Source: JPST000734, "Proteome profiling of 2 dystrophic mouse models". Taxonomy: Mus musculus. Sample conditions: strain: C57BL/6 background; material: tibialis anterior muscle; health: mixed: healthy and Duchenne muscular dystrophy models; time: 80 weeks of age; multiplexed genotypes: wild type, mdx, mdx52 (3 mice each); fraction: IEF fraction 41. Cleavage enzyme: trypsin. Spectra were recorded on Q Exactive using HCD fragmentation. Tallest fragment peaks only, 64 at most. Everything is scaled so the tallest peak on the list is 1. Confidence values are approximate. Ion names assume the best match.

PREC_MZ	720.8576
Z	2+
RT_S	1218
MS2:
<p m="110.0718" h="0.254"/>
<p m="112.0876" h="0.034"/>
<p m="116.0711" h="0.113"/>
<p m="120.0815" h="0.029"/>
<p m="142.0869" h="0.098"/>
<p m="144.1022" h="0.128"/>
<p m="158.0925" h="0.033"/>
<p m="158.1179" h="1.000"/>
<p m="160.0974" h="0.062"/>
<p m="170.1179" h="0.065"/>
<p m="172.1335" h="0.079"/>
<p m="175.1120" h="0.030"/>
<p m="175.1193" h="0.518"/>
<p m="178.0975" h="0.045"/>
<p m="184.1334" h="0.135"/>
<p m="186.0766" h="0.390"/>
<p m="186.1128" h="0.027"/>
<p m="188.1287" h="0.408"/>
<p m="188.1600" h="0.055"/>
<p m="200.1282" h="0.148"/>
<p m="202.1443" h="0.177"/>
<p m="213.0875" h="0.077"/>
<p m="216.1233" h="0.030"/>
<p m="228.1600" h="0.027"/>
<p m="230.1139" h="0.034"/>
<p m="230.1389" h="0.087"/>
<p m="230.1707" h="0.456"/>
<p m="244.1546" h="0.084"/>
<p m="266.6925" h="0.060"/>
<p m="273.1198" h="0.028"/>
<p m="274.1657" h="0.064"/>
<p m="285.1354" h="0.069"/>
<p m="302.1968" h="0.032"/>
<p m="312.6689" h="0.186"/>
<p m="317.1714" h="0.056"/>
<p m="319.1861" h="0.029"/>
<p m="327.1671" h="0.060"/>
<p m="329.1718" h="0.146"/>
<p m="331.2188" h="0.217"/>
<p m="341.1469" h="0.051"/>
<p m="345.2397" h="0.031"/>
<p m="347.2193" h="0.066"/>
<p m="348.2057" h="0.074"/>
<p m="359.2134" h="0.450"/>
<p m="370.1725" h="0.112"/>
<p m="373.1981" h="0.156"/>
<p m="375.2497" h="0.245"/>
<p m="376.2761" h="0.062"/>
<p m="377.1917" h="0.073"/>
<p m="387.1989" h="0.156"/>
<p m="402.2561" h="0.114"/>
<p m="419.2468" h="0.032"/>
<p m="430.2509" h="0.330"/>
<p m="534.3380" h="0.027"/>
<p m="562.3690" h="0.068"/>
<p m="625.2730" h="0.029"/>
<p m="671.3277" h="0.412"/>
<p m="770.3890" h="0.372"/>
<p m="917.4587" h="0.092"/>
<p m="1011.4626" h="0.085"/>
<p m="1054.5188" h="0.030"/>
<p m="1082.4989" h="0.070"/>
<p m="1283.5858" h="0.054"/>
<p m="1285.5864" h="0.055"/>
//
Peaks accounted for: 175.1193 is y1, 387.1989 is y3, 671.3277 is y5, 1011.4626 is y8, 1082.4989 is y9, 359.2134 is b1, 430.2509 is b2, 770.3890 is b5, 917.4587 is b6, 1054.5188 is b7, 158.0925 is y1-17, 273.1198 is y2-17, 370.1725 is y3-17, 331.2188 is a1, 402.2561 is a2, 341.1469 is PQD internal, 625.2730 is PQDFH internal, 110.0718 is imm. H, 112.0876 is imm. R-17, 120.0815 is imm. F, 230.1707 is intact tag
Putative IDs:
#1 [TMT6plex]-EAPQDFHPDR (firm)
Modifications: a TMT 6/10/11-plex tag on the N-terminus
Molecular formula: C60[13C]4H94N17[15N]O20
Mass error: +0.7 ppm
Share of listed intensity explained: 44%
Cleavages seen: 6 of 9
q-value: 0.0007
Source protein: Filamin-A (Flna, Q8BTM8)
Residues: 665-674
Protein's organism: Mus musculus
Precursor neutral mass: 1439.701 Da
Residues whose order the peaks leave open: P3-D5, P8-D9